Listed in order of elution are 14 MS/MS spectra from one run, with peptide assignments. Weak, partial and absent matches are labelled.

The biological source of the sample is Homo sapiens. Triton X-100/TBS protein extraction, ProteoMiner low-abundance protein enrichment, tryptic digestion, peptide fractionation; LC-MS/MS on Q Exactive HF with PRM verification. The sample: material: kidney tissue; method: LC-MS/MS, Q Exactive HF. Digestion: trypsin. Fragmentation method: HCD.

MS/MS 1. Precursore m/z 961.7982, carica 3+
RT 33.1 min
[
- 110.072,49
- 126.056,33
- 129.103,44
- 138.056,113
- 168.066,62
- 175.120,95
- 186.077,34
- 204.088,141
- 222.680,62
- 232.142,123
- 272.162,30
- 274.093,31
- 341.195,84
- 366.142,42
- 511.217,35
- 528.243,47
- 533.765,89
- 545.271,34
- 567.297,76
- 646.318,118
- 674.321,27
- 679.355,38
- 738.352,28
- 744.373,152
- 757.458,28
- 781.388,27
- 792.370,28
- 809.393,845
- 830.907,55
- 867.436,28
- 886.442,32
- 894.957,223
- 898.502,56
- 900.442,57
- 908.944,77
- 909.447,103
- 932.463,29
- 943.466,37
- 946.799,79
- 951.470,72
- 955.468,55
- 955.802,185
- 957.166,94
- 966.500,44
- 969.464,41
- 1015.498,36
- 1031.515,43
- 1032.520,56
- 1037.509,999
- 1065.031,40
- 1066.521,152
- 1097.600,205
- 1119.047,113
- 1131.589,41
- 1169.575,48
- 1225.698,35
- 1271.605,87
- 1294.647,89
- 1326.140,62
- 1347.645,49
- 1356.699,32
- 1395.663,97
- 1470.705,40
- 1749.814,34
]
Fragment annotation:
- y1, 175.12
- y2, 232.14
- b3, 341.20
- y5-NH3, 528.24
- y10²⁺, 533.77
- y5, 545.27
- b10²⁺, 567.30
- y6, 646.32
- internal-PARPQE, 679.36
- b13²⁺, 744.37
- b7-NH3, 792.37
- b7, 809.39
- b16²⁺, 908.94
- b16²⁺+i, 909.45
- y25³⁺, 932.46
- precursor-H2O³⁺, 955.47
- precursor-NH3³⁺, 955.80
- y9, 969.46
- y19²⁺, 1037.51
- y10, 1066.52
- b20²⁺, 1119.05
- b21²⁺, 1169.58
- y23²⁺, 1271.61
- b24²⁺, 1326.14
- y13, 1395.66
- b13-NH3, 1470.71
- y16, 1749.81
Sequence: SPRPQQDPARPQEPTMPPPETPSEGR picked at isotope +1
Estimated confidence: high
Calculated mass: 2881.3777 Da; Bonds covered: 11 of 25

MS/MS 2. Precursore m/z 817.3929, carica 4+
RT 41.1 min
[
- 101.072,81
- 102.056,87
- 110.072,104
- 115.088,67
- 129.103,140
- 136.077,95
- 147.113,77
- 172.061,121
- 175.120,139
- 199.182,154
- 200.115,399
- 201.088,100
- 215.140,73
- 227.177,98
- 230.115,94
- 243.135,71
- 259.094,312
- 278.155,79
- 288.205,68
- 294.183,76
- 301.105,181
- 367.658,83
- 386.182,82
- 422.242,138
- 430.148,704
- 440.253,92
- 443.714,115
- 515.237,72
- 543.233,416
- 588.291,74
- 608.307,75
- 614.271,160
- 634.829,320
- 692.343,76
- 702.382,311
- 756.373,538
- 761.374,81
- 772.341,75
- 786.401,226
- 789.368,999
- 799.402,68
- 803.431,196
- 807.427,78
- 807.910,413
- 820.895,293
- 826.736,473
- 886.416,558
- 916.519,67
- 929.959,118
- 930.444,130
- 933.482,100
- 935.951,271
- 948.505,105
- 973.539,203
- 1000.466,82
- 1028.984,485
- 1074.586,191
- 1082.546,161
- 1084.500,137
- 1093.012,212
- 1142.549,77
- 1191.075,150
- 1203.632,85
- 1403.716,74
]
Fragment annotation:
- imm(Q), 101.07
- imm(E), 102.06
- imm(Y), 136.08
- y1, 175.12
- b1, 200.12
- internal-PPV, 294.18
- b6-H2O²⁺, 386.18
- internal-PPVQ, 422.24
- b7²⁺, 443.71
- b4, 588.29
- internal-PPVQGE, 608.31
- y12²⁺, 634.83
- y13²⁺, 692.34
- y15²⁺, 756.37
- a6, 761.37
- b6-NH3, 772.34
- b6, 789.37
- y16²⁺, 820.90
- y24³⁺, 826.74
- b7, 886.42
- y18²⁺, 935.95
- y19²⁺, 1000.47
- y20²⁺, 1028.98
- b9, 1082.55
- y21-NH3²⁺, 1084.50
- y21²⁺, 1093.01
- y22²⁺, 1142.55
- y23²⁺, 1191.08
Sequence: [+43.0058]-RPQYSNPPVQGEVMEGADNQGAGEQGRPVR
Estimated confidence: high
Calculated mass: 3265.5283 Da; Bonds covered: 14 of 29

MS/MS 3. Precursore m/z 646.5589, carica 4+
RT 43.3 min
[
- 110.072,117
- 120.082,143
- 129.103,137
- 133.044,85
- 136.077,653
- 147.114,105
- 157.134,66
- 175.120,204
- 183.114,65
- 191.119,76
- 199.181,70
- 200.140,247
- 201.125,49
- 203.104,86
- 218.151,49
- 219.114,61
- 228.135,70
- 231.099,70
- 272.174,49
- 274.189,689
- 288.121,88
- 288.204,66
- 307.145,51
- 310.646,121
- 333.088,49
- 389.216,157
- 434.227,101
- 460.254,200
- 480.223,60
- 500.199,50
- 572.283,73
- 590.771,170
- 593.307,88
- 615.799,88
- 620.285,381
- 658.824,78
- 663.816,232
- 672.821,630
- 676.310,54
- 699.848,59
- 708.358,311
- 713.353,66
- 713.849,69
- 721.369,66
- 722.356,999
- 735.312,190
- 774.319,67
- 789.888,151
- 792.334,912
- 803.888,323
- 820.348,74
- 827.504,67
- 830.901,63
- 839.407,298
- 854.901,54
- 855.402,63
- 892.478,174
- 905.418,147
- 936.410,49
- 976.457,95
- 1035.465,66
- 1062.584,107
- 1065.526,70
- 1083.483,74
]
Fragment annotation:
- imm(H), 110.07
- imm(C(cam)), 133.04
- imm(Y), 136.08
- y1, 175.12
- internal-QV-CO, 200.14
- internal-QV, 228.14
- y2, 274.19
- y5²⁺, 310.65
- internal-GDC[+57.0215], 333.09
- y3, 389.22
- y4, 460.25
- b4, 480.22
- b10²⁺, 572.28
- b5, 593.31
- b11²⁺, 615.80
- y5, 620.29
- b12-H2O²⁺, 663.82
- b12²⁺, 672.82
- b13-H2O²⁺, 713.35
- b13-NH3²⁺, 713.85
- b6, 721.37
- b13²⁺, 722.36
- y6, 735.31
- y7-H2O, 774.32
- y7, 792.33
- b14²⁺, 803.89
- b15-NH3²⁺, 830.90
- b15²⁺, 839.41
- y8, 905.42
- y9, 976.46
Sequence: VNEHLQVEGHSNVYAIGDC[+57.0215]ADVR picked at isotope +1
Estimated confidence: high
Calculated mass: 2581.1979 Da; Bonds covered: 16 of 22

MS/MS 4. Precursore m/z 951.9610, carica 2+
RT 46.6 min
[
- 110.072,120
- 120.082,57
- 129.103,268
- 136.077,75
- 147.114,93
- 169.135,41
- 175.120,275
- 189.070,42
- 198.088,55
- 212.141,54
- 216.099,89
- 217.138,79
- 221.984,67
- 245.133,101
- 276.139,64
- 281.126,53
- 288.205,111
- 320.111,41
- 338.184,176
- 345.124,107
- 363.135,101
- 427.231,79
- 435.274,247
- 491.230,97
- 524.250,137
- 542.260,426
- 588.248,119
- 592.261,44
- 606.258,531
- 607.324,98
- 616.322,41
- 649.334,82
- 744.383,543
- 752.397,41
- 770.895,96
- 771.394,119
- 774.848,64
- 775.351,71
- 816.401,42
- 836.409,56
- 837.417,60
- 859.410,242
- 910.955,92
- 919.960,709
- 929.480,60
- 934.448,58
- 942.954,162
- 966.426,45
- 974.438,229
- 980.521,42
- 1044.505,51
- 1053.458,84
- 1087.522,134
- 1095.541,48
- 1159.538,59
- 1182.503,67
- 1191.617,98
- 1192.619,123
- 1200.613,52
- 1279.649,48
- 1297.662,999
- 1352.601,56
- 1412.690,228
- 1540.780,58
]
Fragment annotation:
- imm(H), 110.07
- imm(F), 120.08
- y1, 175.12
- b3-H2O, 198.09
- b3, 216.10
- internal-M[+15.9949]K, 276.14
- y2, 288.21
- b4-H2O, 345.12
- b4, 363.14
- b5-CH4SO, 427.23
- y3, 435.27
- b5, 491.23
- b6-CH4SO, 542.26
- b6-H2O, 588.25
- b6, 606.26
- y5, 607.32
- y11²⁺, 649.33
- y6, 744.38
- b8-CH4SO, 752.40
- y13²⁺, 770.90
- y13²⁺+i, 771.39
- b8, 816.40
- y7, 859.41
- precursor-CH4SO²⁺, 919.96
- b9, 929.48
- precursor-H2O²⁺, 942.95
- y8, 974.44
- b10, 1044.51
- y9, 1087.52
- b11-CH4SO, 1095.54
- b11, 1159.54
- y10, 1200.61
- y11-H2O, 1279.65
- y11, 1297.66
- y12, 1412.69
- y13, 1540.78
Sequence: AGSM[+15.9949]KDPLLDDHGDFIR
Estimated confidence: very high
Calculated mass: 1901.8942 Da; Bonds covered: 13 of 16

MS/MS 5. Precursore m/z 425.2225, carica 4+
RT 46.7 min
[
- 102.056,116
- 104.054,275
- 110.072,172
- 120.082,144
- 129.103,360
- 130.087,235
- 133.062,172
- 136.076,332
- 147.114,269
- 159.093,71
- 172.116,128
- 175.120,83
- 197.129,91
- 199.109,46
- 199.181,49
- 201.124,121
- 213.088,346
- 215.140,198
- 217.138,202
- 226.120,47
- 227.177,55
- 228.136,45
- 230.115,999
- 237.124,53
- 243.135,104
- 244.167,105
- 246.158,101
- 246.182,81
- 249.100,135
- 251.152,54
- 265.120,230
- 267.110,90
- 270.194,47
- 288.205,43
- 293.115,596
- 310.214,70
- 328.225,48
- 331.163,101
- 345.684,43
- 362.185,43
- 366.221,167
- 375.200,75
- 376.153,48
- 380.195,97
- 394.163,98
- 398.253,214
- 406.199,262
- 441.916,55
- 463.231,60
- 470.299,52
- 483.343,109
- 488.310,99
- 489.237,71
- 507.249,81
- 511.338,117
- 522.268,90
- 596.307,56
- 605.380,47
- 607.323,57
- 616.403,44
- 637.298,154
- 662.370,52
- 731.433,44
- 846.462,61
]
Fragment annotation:
- imm(E), 102.06
- imm(M), 104.05
- imm(H), 110.07
- y1-H2O, 129.10
- y1-NH3, 130.09
- y1, 147.11
- a2, 217.14
- y2, 246.18
- y6²⁺, 366.22
- y4-H2O, 470.30
- y4, 488.31
- y5, 616.40
- y6, 731.43
- y7, 846.46
Sequence: MIEHLN[+0.9840]LDDKELVK
Estimated confidence: low
Could also be: MIEHLNLDDKELVK picked at isotope +1, very low
Either deamidation, or the instrument picked a heavier isotope.

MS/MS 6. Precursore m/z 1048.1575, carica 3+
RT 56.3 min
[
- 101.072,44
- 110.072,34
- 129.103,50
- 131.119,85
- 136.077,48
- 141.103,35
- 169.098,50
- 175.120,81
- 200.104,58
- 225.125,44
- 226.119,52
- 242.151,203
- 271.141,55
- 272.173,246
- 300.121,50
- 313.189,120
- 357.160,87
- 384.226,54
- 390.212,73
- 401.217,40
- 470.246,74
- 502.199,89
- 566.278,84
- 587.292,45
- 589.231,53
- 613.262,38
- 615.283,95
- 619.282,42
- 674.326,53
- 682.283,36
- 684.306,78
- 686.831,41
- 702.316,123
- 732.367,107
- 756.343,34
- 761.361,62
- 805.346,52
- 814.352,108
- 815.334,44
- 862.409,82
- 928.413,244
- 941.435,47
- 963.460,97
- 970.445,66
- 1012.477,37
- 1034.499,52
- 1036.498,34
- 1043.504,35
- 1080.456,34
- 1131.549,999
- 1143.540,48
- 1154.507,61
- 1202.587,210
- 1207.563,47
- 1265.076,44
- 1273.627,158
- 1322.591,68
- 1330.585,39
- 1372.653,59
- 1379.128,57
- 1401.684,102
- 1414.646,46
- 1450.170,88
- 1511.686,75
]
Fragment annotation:
- imm(Q), 101.07
- internal-AP-CO, 141.10
- internal-AP, 169.10
- y1, 175.12
- internal-QA, 200.10
- internal-LQ, 242.15
- internal-QAA, 271.14
- y2, 272.17
- internal-PSD, 300.12
- internal-LQA, 313.19
- internal-LQAA, 384.23
- y3, 401.22
- internal-PSDMA, 502.20
- y10²⁺, 566.28
- y4, 587.29
- internal-PSDMAS, 589.23
- internal-PEGSQN, 613.26
- b6, 615.28
- y5, 674.33
- b7-H2O, 684.31
- b7, 702.32
- y6, 761.36
- y7, 862.41
- b9, 928.41
- y8, 963.46
- y9, 1034.50
- y10, 1131.55
- b11, 1154.51
- y11, 1202.59
- y12, 1273.63
- y13, 1401.68
Sequence: IPSDMASPEPEGSQNSLQAAPATTSSWEPR picked at isotope +1
Estimated confidence: high
Calculated mass: 3140.4357 Da; Bonds covered: 17 of 29

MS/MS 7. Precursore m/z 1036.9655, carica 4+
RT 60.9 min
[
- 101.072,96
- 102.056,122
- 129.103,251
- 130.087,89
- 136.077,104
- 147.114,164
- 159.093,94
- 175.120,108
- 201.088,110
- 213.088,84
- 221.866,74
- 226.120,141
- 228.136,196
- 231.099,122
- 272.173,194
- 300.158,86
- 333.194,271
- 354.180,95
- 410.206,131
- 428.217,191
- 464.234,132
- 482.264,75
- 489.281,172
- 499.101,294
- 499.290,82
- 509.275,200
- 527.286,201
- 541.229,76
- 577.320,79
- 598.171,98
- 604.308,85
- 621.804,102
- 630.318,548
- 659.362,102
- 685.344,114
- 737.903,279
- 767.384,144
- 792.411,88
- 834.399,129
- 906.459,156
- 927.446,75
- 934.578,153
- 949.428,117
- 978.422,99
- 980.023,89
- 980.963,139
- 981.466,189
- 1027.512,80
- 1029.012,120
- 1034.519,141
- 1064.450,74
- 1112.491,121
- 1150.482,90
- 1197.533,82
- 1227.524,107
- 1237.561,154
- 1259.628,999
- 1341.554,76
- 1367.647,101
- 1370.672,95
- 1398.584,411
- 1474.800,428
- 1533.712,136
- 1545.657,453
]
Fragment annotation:
- imm(Q), 101.07
- imm(E), 102.06
- y1-H2O, 129.10
- y1-NH3, 130.09
- imm(Y), 136.08
- y1, 147.11
- imm(W), 159.09
- y2, 333.19
- internal-QPQ, 354.18
- y3, 464.23
- y4, 577.32
- y10-NH3²⁺, 621.80
- y10²⁺, 630.32
- y11-H2O²⁺, 685.34
- y6, 792.41
- y7, 906.46
- b9, 978.42
- y8, 1034.52
- b19²⁺, 1064.45
- b11, 1237.56
- y10, 1259.63
- y11-NH3, 1370.67
Sequence: YGTELNQGDMKPPSYDSDEGNETEVQPQQNSQLMWK picked at isotope +1
Estimated confidence: moderate
Could also be: YGTELNQGDMKPPSYDSDEGN[+0.9840]ETEVQPQQNSQLMWK, very low; YGTELNQGDMKPPSYDSDEGNETEVQ[+0.9840]PQQNSQLMWK, very low
Likely interfering peptide: EALNVFGNDYDTEDGTGVR (2+), giving y1 175.12, b2 201.09, b4 428.22, y5 489.28, b5 527.29, y6 604.31, y8 834.40, y9 949.43, y10 1112.49, y11 1227.52, y12 1341.55, y13 1398.58, y14 1545.66

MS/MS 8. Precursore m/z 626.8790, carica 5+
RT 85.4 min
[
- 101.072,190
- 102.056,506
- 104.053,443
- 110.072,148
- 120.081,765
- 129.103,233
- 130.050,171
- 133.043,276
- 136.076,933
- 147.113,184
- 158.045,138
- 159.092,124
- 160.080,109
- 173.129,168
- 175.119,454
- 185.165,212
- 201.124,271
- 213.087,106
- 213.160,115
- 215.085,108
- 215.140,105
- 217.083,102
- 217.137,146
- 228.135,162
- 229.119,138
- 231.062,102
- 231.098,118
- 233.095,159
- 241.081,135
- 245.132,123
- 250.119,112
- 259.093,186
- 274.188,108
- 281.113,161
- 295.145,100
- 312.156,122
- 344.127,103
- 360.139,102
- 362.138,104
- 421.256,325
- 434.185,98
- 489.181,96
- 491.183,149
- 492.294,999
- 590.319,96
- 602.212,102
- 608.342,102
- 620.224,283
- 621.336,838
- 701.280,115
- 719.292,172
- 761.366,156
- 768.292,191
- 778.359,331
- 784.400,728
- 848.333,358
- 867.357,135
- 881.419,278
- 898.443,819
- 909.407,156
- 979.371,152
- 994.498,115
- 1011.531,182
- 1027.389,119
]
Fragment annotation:
- imm(E), 102.06
- imm(M), 104.05
- imm(H), 110.07
- imm(F), 120.08
- imm(C(cam)), 133.04
- imm(Y), 136.08
- y1, 175.12
- internal-LV-CO, 185.17
- internal-EV-CO, 201.12
- internal-TE-H2O, 213.09
- internal-LV, 213.16
- b2-H2O, 215.09
- internal-ML-CO, 217.14
- internal-IN, 228.14
- internal-EV, 229.12
- internal-TE, 231.10
- b2, 233.10
- internal-EE-H2O, 241.08
- internal-ML, 245.13
- internal-EE, 259.09
- y2, 274.19
- b3-H2O, 344.13
- internal-TEE, 360.14
- b3, 362.14
- y3, 421.26
- internal-TEEE, 489.18
- b4, 491.18
- y4, 492.29
- b5-H2O, 602.21
- b5, 620.22
- y5, 621.34
- b6-H2O, 701.28
- b6, 719.29
- y6, 784.40
- b7, 848.33
- y7-NH3, 881.42
- y7, 898.44
- b8, 979.37
- y8-NH3, 994.50
- y8, 1011.53
Sequence: MTEEEVEMLVAGHEDSN[+0.9840]GC[+57.0215]INYEAFVR
Estimated confidence: low
Could also be: MTEEEVEMLVAGHEDSNGC[+57.0215]INYEAFVR picked at isotope +1, low
Either deamidation, or the instrument picked a heavier isotope.

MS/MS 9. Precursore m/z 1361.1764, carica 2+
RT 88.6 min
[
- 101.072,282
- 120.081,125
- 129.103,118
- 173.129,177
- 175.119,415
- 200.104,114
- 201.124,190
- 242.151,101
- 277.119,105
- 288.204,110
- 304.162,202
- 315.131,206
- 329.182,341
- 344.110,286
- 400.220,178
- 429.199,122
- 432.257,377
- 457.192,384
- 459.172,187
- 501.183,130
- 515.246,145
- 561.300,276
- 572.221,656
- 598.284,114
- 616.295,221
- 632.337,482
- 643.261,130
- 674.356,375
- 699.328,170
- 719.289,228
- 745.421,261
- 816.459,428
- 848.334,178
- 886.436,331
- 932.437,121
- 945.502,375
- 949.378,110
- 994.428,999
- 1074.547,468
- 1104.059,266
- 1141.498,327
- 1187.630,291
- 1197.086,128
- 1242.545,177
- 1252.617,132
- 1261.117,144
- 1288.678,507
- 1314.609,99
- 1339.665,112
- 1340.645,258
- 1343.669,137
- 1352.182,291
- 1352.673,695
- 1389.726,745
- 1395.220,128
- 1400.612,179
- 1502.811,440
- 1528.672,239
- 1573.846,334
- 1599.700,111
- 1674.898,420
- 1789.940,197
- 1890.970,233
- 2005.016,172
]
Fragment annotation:
- imm(Q), 101.07
- a2, 173.13
- y1, 175.12
- internal-QA, 200.10
- b2, 201.12
- internal-LQ, 242.15
- y2, 304.16
- internal-QAD, 315.13
- b3, 329.18
- b4, 400.22
- y3, 432.26
- b5, 515.25
- y4, 561.30
- b6-H2O, 598.28
- b6, 616.30
- y5, 632.34
- b7-H2O, 699.33
- y6, 745.42
- y7, 816.46
- b9, 932.44
- y8, 945.50
- y9, 1074.55
- y20²⁺, 1104.06
- y10, 1187.63
- y22²⁺, 1197.09
- y23-NH3²⁺, 1252.62
- y23²⁺, 1261.12
- y11, 1288.68
- b13-H2O, 1314.61
- precursor-H2O²⁺, 1352.18
- precursor-NH3²⁺, 1352.67
- y12, 1389.73
- y13, 1502.81
- y14, 1573.85
- y15, 1674.90
- y17, 1890.97
- y18, 2005.02
Sequence: SLQADTTNTDTALTTLEEALAEKER
Estimated confidence: very high
Calculated mass: 2720.3352 Da; Bonds covered: 23 of 24

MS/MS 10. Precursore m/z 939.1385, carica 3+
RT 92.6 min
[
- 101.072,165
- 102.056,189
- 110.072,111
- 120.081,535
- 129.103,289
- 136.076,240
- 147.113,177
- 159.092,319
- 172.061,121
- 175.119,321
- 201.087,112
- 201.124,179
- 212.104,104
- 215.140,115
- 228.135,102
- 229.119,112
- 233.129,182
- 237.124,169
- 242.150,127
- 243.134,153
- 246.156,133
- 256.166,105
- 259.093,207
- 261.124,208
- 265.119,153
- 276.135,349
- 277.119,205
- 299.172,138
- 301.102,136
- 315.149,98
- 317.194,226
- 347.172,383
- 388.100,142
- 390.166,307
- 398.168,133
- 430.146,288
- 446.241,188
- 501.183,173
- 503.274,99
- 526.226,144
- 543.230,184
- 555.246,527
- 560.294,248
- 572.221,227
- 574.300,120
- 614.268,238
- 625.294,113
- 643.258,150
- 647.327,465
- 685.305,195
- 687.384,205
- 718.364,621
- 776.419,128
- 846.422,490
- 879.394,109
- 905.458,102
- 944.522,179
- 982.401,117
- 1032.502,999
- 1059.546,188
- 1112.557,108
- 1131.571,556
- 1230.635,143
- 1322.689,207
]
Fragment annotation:
- imm(Q), 101.07
- imm(E), 102.06
- imm(F), 120.08
- imm(W), 159.09
- y1, 175.12
- internal-IS, 201.12
- internal-PN, 212.10
- internal-VQ, 228.14
- internal-LD, 229.12
- internal-QI, 242.15
- y2, 246.16
- b2, 276.14
- internal-QAV, 299.17
- y3, 317.19
- b3, 347.17
- internal-PNGE, 398.17
- b4, 446.24
- y4, 503.27
- internal-PNGEQ, 526.23
- y5, 560.29
- b5, 574.30
- internal-PNGEQV, 625.29
- y6, 647.33
- b6, 687.38
- y7, 718.36
- y8, 846.42
- b9, 944.52
- y9, 1032.50
- b10, 1059.55
- y10, 1131.57
- y11, 1230.64
Sequence: FQAVQISGLDPNGEQVVWQASGWAAR picked at isotope +1
Estimated confidence: low
Could also be: FQAVQISGLDPN[+0.9840]GEQVVWQASGWAAR, low; FQAVQISGLDPNGEQ[+0.9840]VVWQASGWAAR, very low

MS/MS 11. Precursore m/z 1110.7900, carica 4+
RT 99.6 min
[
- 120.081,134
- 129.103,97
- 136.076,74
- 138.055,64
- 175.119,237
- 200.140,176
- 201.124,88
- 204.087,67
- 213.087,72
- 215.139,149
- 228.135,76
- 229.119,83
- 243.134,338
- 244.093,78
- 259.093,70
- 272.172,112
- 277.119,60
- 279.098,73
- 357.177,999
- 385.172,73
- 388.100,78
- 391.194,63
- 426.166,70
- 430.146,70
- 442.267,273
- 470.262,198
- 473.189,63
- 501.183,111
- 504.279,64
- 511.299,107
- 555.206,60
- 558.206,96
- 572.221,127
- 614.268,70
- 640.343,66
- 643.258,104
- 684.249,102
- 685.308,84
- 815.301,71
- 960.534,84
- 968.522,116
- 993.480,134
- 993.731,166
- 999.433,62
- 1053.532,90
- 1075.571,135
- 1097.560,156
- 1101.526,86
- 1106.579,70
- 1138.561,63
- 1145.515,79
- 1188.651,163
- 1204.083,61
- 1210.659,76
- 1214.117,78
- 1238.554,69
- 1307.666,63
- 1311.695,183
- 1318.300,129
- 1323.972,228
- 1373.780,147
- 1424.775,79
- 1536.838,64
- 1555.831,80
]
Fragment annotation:
- y1-H2O, 129.10
- a2, 215.14
- b2, 243.13
- b3, 357.18
- a4, 442.27
- b4, 470.26
- y4, 511.30
- internal-PDTED, 558.21
- y5, 640.34
- y8, 968.52
- y9, 1097.56
- y30³⁺, 1138.56
- y21²⁺, 1214.12
- y11, 1311.70
- y12, 1424.78
- y13, 1555.83
Sequence: LENLPDTEDQETVDIN[+0.9840]SVSEGKENNIMITLETNIEHNLK
Estimated confidence: very low
Could also be: LENLPDTEDQETVDINSVSEGKEN[+0.9840]NIMITLETNIEHNLK, very low; LENLPDTEDQETVDINSVSEGKENN[+0.9840]IMITLETNIEHNLK, very low; LENLPDTEDQ[+0.9840]ETVDINSVSEGKENNIMITLETNIEHNLK, very low
These differ only in where the modification sits.

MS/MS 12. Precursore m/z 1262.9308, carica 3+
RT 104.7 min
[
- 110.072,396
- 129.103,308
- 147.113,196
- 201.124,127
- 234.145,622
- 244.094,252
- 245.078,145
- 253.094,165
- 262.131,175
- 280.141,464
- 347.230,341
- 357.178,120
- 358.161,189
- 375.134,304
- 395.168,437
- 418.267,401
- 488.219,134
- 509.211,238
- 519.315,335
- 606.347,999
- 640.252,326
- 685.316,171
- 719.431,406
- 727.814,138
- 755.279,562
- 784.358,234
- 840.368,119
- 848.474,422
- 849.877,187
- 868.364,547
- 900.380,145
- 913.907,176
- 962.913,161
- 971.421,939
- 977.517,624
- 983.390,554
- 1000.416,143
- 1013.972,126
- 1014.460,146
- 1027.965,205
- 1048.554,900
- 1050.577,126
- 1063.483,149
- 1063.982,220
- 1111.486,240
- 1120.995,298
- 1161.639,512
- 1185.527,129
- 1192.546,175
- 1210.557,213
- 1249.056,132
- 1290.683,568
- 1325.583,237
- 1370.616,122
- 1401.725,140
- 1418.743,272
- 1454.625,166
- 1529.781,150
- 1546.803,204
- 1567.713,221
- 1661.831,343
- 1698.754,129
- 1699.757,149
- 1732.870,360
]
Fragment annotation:
- imm(H), 110.07
- y1-H2O, 129.10
- y1, 147.11
- y4-NH3²⁺, 201.12
- y2, 234.15
- internal-QD, 244.09
- internal-DE, 245.08
- internal-HD, 253.09
- b3-H2O, 262.13
- b3, 280.14
- y3, 347.23
- internal-QDI, 357.18
- internal-DEL, 358.16
- internal-MQD, 375.13
- b4, 395.17
- y4, 418.27
- internal-LMQD, 488.22
- b5, 509.21
- y5, 519.32
- y6, 606.35
- b6, 640.25
- y7, 719.43
- b13²⁺, 727.81
- b7, 755.28
- b14²⁺, 784.36
- a8, 840.37
- y8, 848.47
- b15²⁺, 849.88
- b8, 868.36
- b16²⁺, 913.91
- b17-NH3²⁺, 962.91
- b17²⁺, 971.42
- y9, 977.52
- b9, 983.39
- b18²⁺, 1027.97
- y10, 1048.55
- b19²⁺, 1063.48
- b19²⁺+i, 1063.98
- b10, 1111.49
- b20²⁺, 1121.00
- y11, 1161.64
- b11-H2O, 1192.55
- b11, 1210.56
- b22²⁺, 1249.06
- y12, 1290.68
- b12, 1325.58
- y13-NH3, 1401.73
- y13, 1418.74
- b13, 1454.63
- y14-NH3, 1529.78
- y14, 1546.80
- b14, 1567.71
- y15, 1661.83
- b15, 1698.75
- b15+i, 1699.76
- y16, 1732.87
Sequence: AAHDNMDIDKVDELMQDIADQQELAEEISTAISK
Estimated confidence: very high
Calculated mass: 3785.7612 Da; Bonds covered: 31 of 33

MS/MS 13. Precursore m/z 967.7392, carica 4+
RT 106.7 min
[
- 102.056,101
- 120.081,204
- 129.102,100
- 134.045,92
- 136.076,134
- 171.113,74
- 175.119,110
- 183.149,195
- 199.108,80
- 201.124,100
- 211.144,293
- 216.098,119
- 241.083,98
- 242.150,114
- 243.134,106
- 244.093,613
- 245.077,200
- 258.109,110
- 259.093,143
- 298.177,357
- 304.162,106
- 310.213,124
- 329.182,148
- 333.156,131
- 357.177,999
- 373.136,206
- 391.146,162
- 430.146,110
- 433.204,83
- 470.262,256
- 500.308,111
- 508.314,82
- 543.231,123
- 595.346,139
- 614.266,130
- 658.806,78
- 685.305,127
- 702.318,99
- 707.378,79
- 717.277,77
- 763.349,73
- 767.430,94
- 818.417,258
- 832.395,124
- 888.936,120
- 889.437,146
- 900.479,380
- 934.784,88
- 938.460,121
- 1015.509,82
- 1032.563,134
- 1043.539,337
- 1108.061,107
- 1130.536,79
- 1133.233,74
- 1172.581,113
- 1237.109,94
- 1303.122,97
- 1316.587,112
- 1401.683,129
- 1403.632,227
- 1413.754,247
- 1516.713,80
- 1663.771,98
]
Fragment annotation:
- imm(E), 102.06
- imm(F), 120.08
- internal-PT-CO, 171.11
- y1, 175.12
- internal-LP-CO, 183.15
- internal-PT, 199.11
- internal-LS, 201.12
- internal-LP, 211.14
- a2, 216.10
- internal-EE-H2O, 241.08
- internal-EL, 243.13
- b2, 244.09
- internal-ED, 245.08
- internal-EE, 259.09
- internal-PLS, 298.18
- y2, 304.16
- internal-PLV, 310.21
- a3, 329.18
- b3, 357.18
- y3, 433.20
- b4, 470.26
- internal-PLSPL, 508.31
- internal-PLSPLS, 595.35
- y11²⁺, 658.81
- y12²⁺, 702.32
- b7, 767.43
- y14²⁺, 832.40
- y7, 900.48
- y8, 1015.51
- y9, 1130.54
- y11, 1316.59
- y12, 1403.63
- y13, 1516.71
- y14, 1663.77
Sequence: NELLPLSPLSPTM[+15.9949]EEEPLVVFLSGEDDPEKIEER
Estimated confidence: high
Calculated mass: 3866.9023 Da; Bonds covered: 14 of 33

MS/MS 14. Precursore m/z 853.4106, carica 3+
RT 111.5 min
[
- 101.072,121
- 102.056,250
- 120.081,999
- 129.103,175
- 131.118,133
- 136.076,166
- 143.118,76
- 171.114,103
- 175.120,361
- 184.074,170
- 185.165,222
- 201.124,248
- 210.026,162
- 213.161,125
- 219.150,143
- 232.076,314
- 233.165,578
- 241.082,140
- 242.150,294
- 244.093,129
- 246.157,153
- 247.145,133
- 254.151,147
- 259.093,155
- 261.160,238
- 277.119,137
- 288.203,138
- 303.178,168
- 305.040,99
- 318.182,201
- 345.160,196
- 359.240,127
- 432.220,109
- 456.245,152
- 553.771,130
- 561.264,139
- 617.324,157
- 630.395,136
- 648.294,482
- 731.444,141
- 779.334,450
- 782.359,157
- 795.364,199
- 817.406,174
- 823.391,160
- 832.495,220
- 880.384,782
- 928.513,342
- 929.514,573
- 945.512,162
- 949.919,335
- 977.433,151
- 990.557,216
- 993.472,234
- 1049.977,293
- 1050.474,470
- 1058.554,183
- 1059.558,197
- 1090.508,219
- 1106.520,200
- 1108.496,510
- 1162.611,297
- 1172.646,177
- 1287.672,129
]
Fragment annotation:
- imm(Q), 101.07
- imm(E), 102.06
- imm(F), 120.08
- y1, 175.12
- a2, 233.17
- b2, 261.16
- y2, 303.18
- y3, 432.22
- y4, 561.26
- y5, 648.29
- y6, 779.33
- y7, 880.38
- b8, 945.51
- y8, 993.47
- y9, 1108.50
Sequence: FLEANKIEFEEVDITMSEEQR picked at isotope +1
Estimated confidence: high
Calculated mass: 2556.2054 Da; Bonds covered: 11 of 20